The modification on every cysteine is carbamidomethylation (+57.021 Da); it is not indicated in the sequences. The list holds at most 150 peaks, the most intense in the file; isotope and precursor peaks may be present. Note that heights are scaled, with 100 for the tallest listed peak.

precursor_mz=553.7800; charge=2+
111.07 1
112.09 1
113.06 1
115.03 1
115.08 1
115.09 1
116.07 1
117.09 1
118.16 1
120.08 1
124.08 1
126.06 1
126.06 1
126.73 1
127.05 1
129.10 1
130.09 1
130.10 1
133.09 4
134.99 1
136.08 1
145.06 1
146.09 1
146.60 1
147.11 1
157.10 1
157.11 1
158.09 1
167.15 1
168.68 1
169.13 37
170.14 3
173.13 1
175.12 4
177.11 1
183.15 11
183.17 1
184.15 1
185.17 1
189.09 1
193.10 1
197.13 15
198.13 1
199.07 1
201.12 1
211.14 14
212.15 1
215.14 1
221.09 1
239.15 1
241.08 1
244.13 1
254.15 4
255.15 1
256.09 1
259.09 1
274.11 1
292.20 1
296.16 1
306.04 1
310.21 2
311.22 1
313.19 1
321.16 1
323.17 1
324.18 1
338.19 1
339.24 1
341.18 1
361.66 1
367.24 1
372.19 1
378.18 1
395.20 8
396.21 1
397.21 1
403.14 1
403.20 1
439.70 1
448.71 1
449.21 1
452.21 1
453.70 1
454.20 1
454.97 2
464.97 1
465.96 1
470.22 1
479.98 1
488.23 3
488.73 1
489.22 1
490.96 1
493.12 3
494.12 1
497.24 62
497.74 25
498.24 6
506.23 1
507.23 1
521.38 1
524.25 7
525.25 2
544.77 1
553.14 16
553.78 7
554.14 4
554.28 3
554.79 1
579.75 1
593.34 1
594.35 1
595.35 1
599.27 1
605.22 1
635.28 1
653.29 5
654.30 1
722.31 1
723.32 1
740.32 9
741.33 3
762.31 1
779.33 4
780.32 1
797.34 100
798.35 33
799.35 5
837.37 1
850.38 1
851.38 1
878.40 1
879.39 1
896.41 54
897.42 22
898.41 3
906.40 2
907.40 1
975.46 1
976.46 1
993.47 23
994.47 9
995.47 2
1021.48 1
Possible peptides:
- IPVGSEEGYR (confidence 99%)
Theoretical neutral mass: 1105.5404 Da | Intensity explained: 91% | Cleavages seen: 9 of 9 | Taxon: Homo sapiens | Observed mass: 1105.545 Da | Residues the ladder does not order: none
Fragment matches: 112.09 = imm. R-NH3, 127.05 = int. GS-H2O, 129.10 = int. VG-CO, 136.08 = imm. Y, 145.06 = int. GS, 157.10 = int. VG, 157.11 = y1-H2O, 158.09 = y1-NH3, 169.13 = int. PV-CO, 170.14 = int. PV-CO isotope, 175.12 = y1, 183.15 = a2, 184.15 = a2 isotope, 193.10 = int. GY-CO, 197.13 = int. PV, 198.13 = int. PV isotope, 211.14 = b2, 212.15 = b2 isotope, 221.09 = int. GY, 241.08 = int. EE-H2O, 244.13 = int. VGS, 254.15 = int. PVG, 255.15 = int. PVG isotope, 256.09 = int. GSE-H2O, 259.09 = int. EE, 274.11 = int. GSE, 292.20 = b3-H2O, 310.21 = b3, 311.22 = b3 isotope, 321.16 = y2-NH3, 338.19 = y2, 339.24 = a4, 341.18 = int. PVGS, 361.66 = y6-H2O++, 367.24 = b4, 378.18 = y3-NH3, 395.20 = y3, 396.21 = y3 isotope, 397.21 = y3 2nd isotope, 403.14 = int. GSEE, 439.70 = y8-H2O++, 448.71 = y8++, 449.21 = y8++ isotope, 470.22 = int. PVGSE, 488.23 = y9-H2O++, 488.73 = y9-H2O++ isotope, 497.24 = y9++, 497.74 = y9++ isotope, 498.24 = y9++ 2nd isotope, 506.23 = y4-H2O, 524.25 = y4, 525.25 = y4 isotope, 544.77 = parent-H2O++, 553.78 = parent++, 554.28 = parent++ isotope, 599.27 = int. PVGSEE, 635.28 = y5-H2O, 653.29 = y5, 654.30 = y5 isotope, 722.31 = y6-H2O, 723.32 = y6-H2O isotope, 740.32 = y6, 741.33 = y6 isotope, 779.33 = y7-H2O, 780.32 = y7-NH3, 797.34 = y7, 798.35 = y7 isotope, 799.35 = y7 2nd isotope, 878.40 = y8-H2O, 879.39 = y8-NH3, 896.41 = y8, 897.42 = y8 isotope, 898.41 = y8 2nd isotope, 975.46 = y9-H2O, 976.46 = y9-H2O isotope, 993.47 = y9, 994.47 = y9 isotope, 995.47 = y9 2nd isotope

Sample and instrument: In terms of species, the sample is from Homo sapiens. The sample was digested using trypsin. Precursor fragmentation: HCD.